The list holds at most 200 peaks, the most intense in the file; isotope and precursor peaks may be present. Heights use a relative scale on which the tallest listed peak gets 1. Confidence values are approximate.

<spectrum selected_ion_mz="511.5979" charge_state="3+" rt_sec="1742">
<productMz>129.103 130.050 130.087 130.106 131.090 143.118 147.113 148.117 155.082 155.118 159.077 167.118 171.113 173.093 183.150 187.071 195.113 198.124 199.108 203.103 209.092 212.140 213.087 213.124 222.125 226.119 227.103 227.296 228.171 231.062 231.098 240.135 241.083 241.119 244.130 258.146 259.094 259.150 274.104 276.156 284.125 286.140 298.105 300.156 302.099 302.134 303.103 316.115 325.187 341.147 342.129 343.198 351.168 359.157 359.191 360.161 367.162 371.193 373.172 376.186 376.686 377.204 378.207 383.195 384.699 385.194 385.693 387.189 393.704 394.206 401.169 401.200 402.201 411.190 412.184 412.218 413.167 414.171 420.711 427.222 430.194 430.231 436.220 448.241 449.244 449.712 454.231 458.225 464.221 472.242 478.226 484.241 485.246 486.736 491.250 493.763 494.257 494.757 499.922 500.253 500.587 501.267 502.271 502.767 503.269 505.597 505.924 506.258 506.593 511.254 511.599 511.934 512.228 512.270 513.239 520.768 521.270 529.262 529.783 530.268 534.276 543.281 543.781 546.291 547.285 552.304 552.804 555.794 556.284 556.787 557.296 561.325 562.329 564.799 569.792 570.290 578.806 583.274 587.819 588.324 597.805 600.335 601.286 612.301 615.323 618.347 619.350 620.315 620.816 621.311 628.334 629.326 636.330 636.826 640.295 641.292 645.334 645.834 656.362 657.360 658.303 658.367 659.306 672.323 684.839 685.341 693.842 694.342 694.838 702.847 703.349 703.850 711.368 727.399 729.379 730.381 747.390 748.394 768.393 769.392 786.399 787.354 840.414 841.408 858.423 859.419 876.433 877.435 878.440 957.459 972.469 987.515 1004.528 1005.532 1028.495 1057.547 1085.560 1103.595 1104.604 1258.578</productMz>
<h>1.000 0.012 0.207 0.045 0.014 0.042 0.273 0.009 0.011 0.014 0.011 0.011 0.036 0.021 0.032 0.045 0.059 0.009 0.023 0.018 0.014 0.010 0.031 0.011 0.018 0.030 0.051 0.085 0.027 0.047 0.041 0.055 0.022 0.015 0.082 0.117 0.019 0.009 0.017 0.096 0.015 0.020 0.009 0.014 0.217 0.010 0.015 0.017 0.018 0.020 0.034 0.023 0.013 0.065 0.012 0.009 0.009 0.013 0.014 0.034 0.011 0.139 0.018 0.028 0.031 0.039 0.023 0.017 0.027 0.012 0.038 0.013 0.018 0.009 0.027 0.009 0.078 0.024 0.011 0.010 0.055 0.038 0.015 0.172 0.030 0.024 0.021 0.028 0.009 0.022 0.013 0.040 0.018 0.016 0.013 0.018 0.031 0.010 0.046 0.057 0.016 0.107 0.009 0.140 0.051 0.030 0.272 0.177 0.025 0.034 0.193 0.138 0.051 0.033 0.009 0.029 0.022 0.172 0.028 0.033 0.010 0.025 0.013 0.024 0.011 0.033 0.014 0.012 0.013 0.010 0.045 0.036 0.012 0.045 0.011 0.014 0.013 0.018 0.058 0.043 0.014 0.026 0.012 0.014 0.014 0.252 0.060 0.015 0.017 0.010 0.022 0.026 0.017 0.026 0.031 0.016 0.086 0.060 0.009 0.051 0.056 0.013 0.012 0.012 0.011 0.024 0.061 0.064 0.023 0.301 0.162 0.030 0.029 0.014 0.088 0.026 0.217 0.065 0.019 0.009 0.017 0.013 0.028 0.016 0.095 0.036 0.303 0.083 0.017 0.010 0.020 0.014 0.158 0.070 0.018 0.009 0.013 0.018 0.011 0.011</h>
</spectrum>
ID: KDDAVKEEGLATEK
Probability: 99%
Next best: nothing close
Modifications: none | Molecular formula: C64H109N17O26 | Calculated monoisotopic mass: 1531.7730 Da | Intensity explained: 83% | Bond coverage: 13 of 13 | Neutral mass: 1531.772 Da
Assigned peaks: 147.113 y1, 276.156 y2, 377.204 y3, 448.241 y4, 561.325 y5, 618.347 y6, 747.390 y7, 876.433 y8, 1004.528 y9, 502.767 y9++, 1103.595 y10, 552.304 y10++, 587.819 y11++, 645.334 y12++, 702.847 y13++, 244.130 b2, 359.157 b3, 430.194 b4, 529.262 b5, 657.360 b6, 786.399 b7, 393.704 b7++, 458.225 b8++, 972.469 b9, 486.736 b9++, 543.281 b10++, 629.326 b12++, 693.842 b13++, 129.103 y1-H2O, 130.087 y1-NH3, 258.146 y2-H2O, 359.191 y3-H2O, 430.231 y4-H2O, 600.335 y6-H2O, 729.379 y7-H2O, 858.423 y8-H2O, 493.763 y9-H2O++, 494.257 y9-NH3++, 636.330 y12-H2O++, 636.826 y12-NH3++, 226.119 b2-H2O, 227.103 b2-NH3, 341.147 b3-H2O, 342.129 b3-NH3, 412.184 b4-H2O, 413.167 b4-NH3, 768.393 b7-H2O, 384.699 b7-H2O++, 385.194 b7-NH3++, 449.712 b8-NH3++, 478.226 b9-NH3++, 534.276 b10-H2O++, 569.792 b11-H2O++, 570.290 b11-NH3++, 620.315 b12-H2O++, 684.839 b13-H2O++, 402.201 a4, 501.267 a5, 505.597 parent-H2O+++, 505.924 parent-NH3+++, 511.599 parent+++, 143.118 internal AV-CO, 155.082 internal AT-H2O, 159.077 internal DA-CO, 171.113 internal AV, 173.093 internal AT, 187.071 internal DA, 203.103 internal TE-CO, 213.087 internal TE-H2O, 228.171 internal VK, 231.062 internal DD, 231.098 internal TE, 241.083 internal EE-H2O, 259.094 internal EE, 284.125 internal ATE-H2O, 286.140 internal DAV, 298.105 internal EEG-H2O, 300.156 internal EGL, 302.099 internal DDA, 302.134 internal ATE, 316.115 internal EEG, 343.198 internal GLAT, 371.193 internal EGLA, 387.189 internal KEE, 401.169 internal DDAV, 130.106 y1-H2O 13C, 131.090 y1-NH3 13C, 148.117 y1 13C, 259.150 y2-H2O 13C, 303.103 internal DDA 13C, 360.161 b3 13C, 378.207 y3 13C, 385.693 b7-NH3++ 13C, 394.206 b7++ 13C, 414.171 b4-NH3 13C, 449.244 y4 13C, 494.757 y9-NH3++ 13C, 502.271 a5 13C, 503.269 y9++ 13C, 506.258 parent-NH3+++ 13C, 506.593 parent-NH3+++ 13C2, 511.934 parent+++ 13C, 512.270 parent+++ 13C2, 530.268 b5 13C, 543.781 b10++ 13C, 552.804 y10++ 13C, 562.329 y5 13C, 588.324 y11++ 13C, 619.350 y6 13C, 620.816 b12-H2O++ 13C, 645.834 y12++ 13C, 658.367 b6 13C, 694.342 b13++ 13C, 694.838 b13++ 13C2, 703.349 y13++ 13C, 703.850 y13++ 13C2, 730.381 y7-H2O 13C, 748.394 y7 13C, 769.392 b7-H2O 13C, 859.419 y8-H2O 13C, 877.435 y8 13C, 878.440 y8 13C2, 1005.532 y9 13C, 1104.604 y10 13C

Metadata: Organism: Arabidopsis thaliana. The sample: strain: Col-0; material: seedlings, 7-day-old; extract: streptavidin pull-down of biotinylated proteins, on-bead trypsin digest. Enzyme used for proteolysis: trypsin. These are HCD spectra acquired on Orbitrap Exploris 480.